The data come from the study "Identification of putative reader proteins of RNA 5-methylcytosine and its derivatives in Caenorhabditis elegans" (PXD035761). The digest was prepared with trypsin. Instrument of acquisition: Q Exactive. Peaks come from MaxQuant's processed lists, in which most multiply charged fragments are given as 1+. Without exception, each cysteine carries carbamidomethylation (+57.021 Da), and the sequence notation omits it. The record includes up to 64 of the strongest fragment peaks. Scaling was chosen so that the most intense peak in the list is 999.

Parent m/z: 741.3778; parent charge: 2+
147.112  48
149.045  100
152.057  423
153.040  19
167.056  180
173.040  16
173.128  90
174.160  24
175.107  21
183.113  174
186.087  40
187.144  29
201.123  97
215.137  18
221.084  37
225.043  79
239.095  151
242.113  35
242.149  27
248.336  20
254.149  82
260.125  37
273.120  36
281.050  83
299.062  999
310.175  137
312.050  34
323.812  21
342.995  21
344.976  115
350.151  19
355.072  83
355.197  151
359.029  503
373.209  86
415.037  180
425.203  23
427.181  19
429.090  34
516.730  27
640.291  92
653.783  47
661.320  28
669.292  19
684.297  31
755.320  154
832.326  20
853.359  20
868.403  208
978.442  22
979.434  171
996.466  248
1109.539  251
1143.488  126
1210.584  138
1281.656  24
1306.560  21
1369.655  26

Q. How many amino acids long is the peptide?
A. The peptide has 13 residues.

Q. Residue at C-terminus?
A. Residue: lysine (K).

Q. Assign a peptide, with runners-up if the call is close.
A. ISATLQLDNTDYK
Est. probability: 0.99

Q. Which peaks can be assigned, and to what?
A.
147.112  y1
173.128  a2
183.113  b2-H2O
201.123  b2
242.113  internal SAT-H2O
254.149  b3-H2O
260.125  internal SAT
310.175  y2
355.197  b4-H2O
373.209  b4
425.203  y3
640.291  y5
755.320  y6
868.403  y7
978.442  y8-H2O
979.434  y8-NH3
996.466  y8
1109.539  y9
1210.584  y10

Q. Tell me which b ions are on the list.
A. b2 and b4.

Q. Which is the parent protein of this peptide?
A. glutamate--tRNA ligase (ears-1, Q23315), residues 587 to 599.

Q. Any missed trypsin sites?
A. The peptide contains none.

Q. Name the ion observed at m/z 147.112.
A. m/z 147.112, ion y1, the last residue (K), charge 1+.